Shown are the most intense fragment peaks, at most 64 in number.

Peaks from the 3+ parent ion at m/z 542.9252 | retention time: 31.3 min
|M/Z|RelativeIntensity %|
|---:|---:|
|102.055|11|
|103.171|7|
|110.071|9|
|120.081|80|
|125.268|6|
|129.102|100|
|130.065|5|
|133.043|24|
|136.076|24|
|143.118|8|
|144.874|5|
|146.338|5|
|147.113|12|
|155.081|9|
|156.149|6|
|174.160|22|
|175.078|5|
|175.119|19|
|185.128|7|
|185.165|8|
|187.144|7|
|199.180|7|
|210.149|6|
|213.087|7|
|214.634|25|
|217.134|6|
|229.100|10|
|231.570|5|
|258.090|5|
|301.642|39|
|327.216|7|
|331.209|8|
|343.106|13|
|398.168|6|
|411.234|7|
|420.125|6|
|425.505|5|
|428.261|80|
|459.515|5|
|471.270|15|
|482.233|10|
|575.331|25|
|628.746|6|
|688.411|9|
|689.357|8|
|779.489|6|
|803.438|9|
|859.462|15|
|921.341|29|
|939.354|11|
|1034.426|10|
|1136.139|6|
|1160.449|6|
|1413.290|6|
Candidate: EAC(cam)YGDKDIFPGVR (90%)
Modified residues: carbamidomethylation on C3
Chemical formula: C71H107N19O23S
Monoisotopic mass: 1625.7508 Da
Precursor mass error: +1.8 ppm
Matched intensity: 49%
Bonds covered: 6 of 13
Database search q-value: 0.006
Stretches of unproven order: E1-K7, G12-V13
Fragment annotation:
| m/z | ion |
|---|---|
| 102.055 | a1 |
| 120.081 | imm F |
| 133.043 | imm C(cam) |
| 136.076 | imm Y |
| 155.081 | PG internal |
| 175.119 | y1 |
| 214.634 | y4++ |
| 331.209 | y3 |
| 343.106 | b3-H2O |
| 411.234 | y4-NH3 |
| 428.261 | y4 |
| 575.331 | y5 |
| 688.411 | y6 |
| 803.438 | y7 |
| 921.341 | b8-H2O |
| 939.354 | b8 |
| 1034.426 | b9-H2O |

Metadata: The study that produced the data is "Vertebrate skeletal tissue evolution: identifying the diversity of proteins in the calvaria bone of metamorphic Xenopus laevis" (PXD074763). Species: Xenopus laevis. Conditions of this sample: material: calvaria bone (frontoparietal); time: stage NF60 (metamorphic tadpole). Proteins were proteolysed with trypsin. Instrument = Q Exactive HF-X; fragmentation = HCD.